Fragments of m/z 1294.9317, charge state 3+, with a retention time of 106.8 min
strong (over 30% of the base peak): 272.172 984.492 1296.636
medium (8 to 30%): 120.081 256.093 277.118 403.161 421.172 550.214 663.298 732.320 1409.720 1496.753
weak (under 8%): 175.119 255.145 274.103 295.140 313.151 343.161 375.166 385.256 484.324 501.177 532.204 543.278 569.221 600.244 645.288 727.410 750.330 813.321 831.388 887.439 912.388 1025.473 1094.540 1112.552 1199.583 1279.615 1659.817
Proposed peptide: (+42.01)-SGSFELSVQDLNDLLSDGSGC(+57.02)YSLPSQPC(+57.02)NEVIPR [very high]
PTMs: acetylation on the N-terminus, carbamidomethylation on C21 and carbamidomethylation on C29 | Chemical formula: C164H256N44O61S2 | Matched intensity: 96% | Bonds covered: 18 of 34 | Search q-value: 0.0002 | From protein: Dual specificity protein phosphatase (Dusp3, A0ABK0LDS2) | Protein positions: 28-62 | Neutral mass: 3881.773 Da | Order not shown by the fragments: S1-S3, V8-C21, N30-E31
Labelled peaks:
* 1296.64 = y11
* 984.49 = y8
* 272.17 = y2
* 550.21 = b5
* 403.16 = b4-H2O
* 421.17 = b4
* 732.32 = b7-H2O
* 277.12 = internal FE
* 1409.72 = y12
* 1496.75 = y13
* 663.30 = b6
* 256.09 = b3-H2O
* 120.08 = immonium F
* 385.26 = y3
* 274.10 = b3
* 831.39 = b8-H2O
* 175.12 = y1
* 1199.58 = y10
* 532.20 = b5-H2O
* 295.14 = internal PSQ-H2O
* 484.32 = y4
* 1112.55 = y9
* 600.24 = internal PC(+57.02)NEV
* 1279.62 = y11-NH3
* 343.16 = internal VQD
* 750.33 = b7
* 501.18 = internal PC(+57.02)NE
* 313.15 = internal PSQ
* 1659.82 = y14
* 727.41 = y6
* 1094.54 = y9-H2O
* 887.44 = y7
* 645.29 = b6-H2O
* 255.15 = y2-NH3

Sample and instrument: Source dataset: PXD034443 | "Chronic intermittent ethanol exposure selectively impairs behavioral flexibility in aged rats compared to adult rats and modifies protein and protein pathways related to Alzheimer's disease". The sample material stems from Rattus norvegicus. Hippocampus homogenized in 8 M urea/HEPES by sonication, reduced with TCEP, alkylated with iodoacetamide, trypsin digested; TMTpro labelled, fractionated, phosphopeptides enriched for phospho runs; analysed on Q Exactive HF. Experimental condition: material: hippocampus; time: young adult (8 weeks old at start); tmt mix: ethanol gavage and water gavage rats; fraction: 17. Protein digestion was performed with trypsin. The instrument used was Q Exactive HF.